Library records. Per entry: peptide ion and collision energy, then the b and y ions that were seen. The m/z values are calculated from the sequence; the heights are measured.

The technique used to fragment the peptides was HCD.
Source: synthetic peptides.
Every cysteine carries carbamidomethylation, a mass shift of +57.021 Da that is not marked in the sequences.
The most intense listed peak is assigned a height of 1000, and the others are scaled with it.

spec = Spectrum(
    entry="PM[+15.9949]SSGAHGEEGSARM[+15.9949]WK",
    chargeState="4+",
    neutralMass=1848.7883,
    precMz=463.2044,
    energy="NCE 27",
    peakList=[(535.907, 1000, "y15+++"), (583.767, 757, "y10++"), (584.919, 490, "y16+++"), (435.200, 338, "y11+++"), (147.113, 329, "y1"), (342.642, 231, "b7++"), (547.218, 230, "b6"), (652.296, 192, "y11++"), (568.568, 191, "b16+++"), (245.095, 190, "b2"), (426.213, 170, "y7++"), (555.256, 158, "y9++"), (506.897, 66, "y14+++"), (500.195, 54, "b10++"), (716.325, 54, "y13++"), (477.886, 48, "y13+++"), (371.153, 43, "b8++"), (759.841, 43, "y14++"), (759.309, 42, "b15++")]
)

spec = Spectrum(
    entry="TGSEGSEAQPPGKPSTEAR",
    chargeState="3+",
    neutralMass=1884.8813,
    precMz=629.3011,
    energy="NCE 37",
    peakList=[(520.280, 1000, "y10++"), (1039.553, 729, "y10"), (660.331, 459, "y6"), (942.500, 304, "y9"), (159.076, 247, "b2"), (471.754, 174, "y9++"), (246.156, 157, "y2"), (246.108, 101, "b3"), (756.376, 97, "y15++"), (845.448, 83, "y8"), (175.119, 67, "y1"), (619.828, 43, "y12++"), (727.865, 33, "y14++"), (1167.612, 29, "y11"), (684.349, 27, "y13++"), (563.278, 26, "y5"), (788.426, 25, "y7")]
)

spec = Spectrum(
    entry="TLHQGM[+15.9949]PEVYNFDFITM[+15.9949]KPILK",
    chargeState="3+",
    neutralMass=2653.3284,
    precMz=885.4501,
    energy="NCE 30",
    peakList=[(846.512, 1000, "y7"), (470.334, 851, "y4"), (684.313, 803, "b6"), (1009.477, 799, "b9"), (352.198, 686, "b3"), (1106.664, 546, "y9"), (455.708, 531, "b8++"), (147.113, 524, "y1"), (260.197, 470, "y2"), (1221.691, 467, "y10"), (959.596, 451, "y8"), (505.242, 369, "b9++"), (480.257, 359, "b4"), (986.018, 353, "y16++"), (1172.541, 342, "b10"), (910.409, 302, "b8"), (745.464, 290, "y6"), (1088.047, 266, "y18++"), (1152.076, 265, "y19++"), (717.330, 261, "b12++"), (643.795, 248, "b11++"), (553.836, 201, "y9++")]
)

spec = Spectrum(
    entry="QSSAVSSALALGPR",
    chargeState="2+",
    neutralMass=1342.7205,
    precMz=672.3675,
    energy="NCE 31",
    peakList=[(871.500, 1000, "y9"), (970.568, 291, "y10"), (1128.637, 247, "y12"), (784.468, 204, "y8"), (1041.605, 140, "y11"), (216.098, 133, "b2"), (329.193, 118, "y3"), (626.398, 112, "y6"), (697.436, 106, "y7"), (513.314, 87, "y5"), (374.167, 67, "b4"), (1215.669, 37, "y13"), (175.119, 35, "y1"), (442.277, 31, "y4"), (272.172, 30, "y2")]
)

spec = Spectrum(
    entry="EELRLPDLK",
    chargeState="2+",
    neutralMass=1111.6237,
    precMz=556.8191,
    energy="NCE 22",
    peakList=[(260.197, 1000, "y2"), (853.441, 664, "b7"), (427.777, 108, "y7++"), (147.113, 82, "y1"), (966.525, 56, "b8"), (492.298, 33, "y8++"), (472.277, 17, "y4"), (528.278, 15, "b4"), (641.362, 14, "b5"), (585.361, 11, "y5"), (483.766, 10, "b8++"), (259.092, 9, "b2"), (741.462, 4, "y6")]
)

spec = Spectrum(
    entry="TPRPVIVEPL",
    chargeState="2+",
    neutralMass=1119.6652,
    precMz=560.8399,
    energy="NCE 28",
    peakList=[(892.525, 1000, "b8"), (229.155, 988, "y2"), (763.482, 220, "b7"), (664.414, 156, "b6"), (132.102, 66, "y1"), (551.330, 33, "b5"), (446.766, 25, "b8++"), (358.197, 24, "y3"), (382.245, 23, "b7++"), (355.209, 12, "b3"), (332.711, 11, "b6++"), (495.293, 5, "b9++")]
)

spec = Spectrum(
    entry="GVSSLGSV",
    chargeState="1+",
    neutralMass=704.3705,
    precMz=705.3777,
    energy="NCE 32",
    peakList=[(444.245, 1000, "b5"), (588.299, 618, "b7"), (549.288, 595, "y6"), (375.224, 552, "y4"), (501.267, 498, "b6"), (462.256, 371, "y5"), (331.161, 340, "b4"), (244.129, 292, "b3"), (262.140, 225, "y3"), (205.118, 212, "y2"), (157.097, 175, "b2")]
)

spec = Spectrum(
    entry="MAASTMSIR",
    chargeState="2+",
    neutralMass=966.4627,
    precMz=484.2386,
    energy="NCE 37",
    peakList=[(765.392, 1000, "y7"), (836.429, 637, "y8"), (694.355, 566, "y6"), (203.085, 545, "b2"), (175.119, 284, "y1"), (607.323, 245, "y5"), (506.276, 180, "y4"), (375.235, 157, "y3"), (274.122, 156, "b3"), (288.203, 56, "y2")]
)